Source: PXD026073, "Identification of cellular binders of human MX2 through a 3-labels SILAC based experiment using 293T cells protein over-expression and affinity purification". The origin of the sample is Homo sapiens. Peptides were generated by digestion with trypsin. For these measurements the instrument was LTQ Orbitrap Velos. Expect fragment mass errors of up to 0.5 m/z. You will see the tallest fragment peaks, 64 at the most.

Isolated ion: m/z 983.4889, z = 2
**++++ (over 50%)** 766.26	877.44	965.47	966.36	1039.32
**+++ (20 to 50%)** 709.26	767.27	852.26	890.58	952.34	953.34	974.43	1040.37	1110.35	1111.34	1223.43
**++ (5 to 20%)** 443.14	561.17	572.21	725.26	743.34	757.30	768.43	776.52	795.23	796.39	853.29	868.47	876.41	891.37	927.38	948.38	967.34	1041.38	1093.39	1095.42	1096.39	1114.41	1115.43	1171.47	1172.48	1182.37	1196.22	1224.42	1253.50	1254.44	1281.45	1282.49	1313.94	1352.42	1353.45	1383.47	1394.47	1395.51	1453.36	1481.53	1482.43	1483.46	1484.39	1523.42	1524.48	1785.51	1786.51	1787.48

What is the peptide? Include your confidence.
1. LVGSQEELASWGHEYVR(+6) (0.99)

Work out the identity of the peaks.
443.14 -> y3, 572.21 -> y4, 709.26 -> y5, 766.26 -> y6, 952.34 -> y7, 1039.32 -> y8, 1110.35 -> y9, 1223.43 -> y10, 1352.42 -> y11, 1481.53 -> y12, 877.44 -> y15++, 743.34 -> b7, 927.38 -> b9, 1394.47 -> b13, 1523.42 -> b14, 1093.39 -> y9-NH3, 868.47 -> y15-H2O++, 725.26 -> b7-H2O, 1182.37 -> b11-H2O, 974.43 -> p-H2O++, 767.27 -> y6 isotope, 953.34 -> y7 isotope, 1040.37 -> y8 isotope, 1111.34 -> y9 isotope, 1224.42 -> y10 isotope, 1353.45 -> y11 isotope, 1395.51 -> b13 isotope, 1482.43 -> y12 isotope, 1524.48 -> b14 isotope

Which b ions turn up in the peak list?
b7, b9, b13 and b14.

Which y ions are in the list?
y3, y4, y5, y6, y7, y8, y9, y10, y11, y12 and y15.

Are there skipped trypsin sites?
Zero.